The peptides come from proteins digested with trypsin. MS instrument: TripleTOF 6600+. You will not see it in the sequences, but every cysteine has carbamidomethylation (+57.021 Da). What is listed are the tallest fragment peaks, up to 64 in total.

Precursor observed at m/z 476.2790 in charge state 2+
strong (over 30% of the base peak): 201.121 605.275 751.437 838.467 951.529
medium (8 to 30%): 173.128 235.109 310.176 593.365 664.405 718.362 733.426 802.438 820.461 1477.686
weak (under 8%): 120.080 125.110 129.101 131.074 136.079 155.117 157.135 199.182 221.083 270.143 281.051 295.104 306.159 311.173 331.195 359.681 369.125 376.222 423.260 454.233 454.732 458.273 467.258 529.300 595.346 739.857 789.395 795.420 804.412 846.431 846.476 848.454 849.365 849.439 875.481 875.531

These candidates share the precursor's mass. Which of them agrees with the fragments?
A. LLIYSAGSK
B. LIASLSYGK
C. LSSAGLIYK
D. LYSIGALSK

Option C. Matching the b and y ions to the spectrum gives 1 for A, 2 for B, 9 for C and 1 for D.

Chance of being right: 99%
What each peak is:
310.176: y2
423.260: y3
593.365: y5
664.405: y6
751.437: y7
376.222: y7(2+)
838.467: y8
201.121: b2
529.300: b6
129.101: y1-H2O
733.426: y7-H2O
820.461: y8-H2O
270.143: b3-H2O
173.128: a2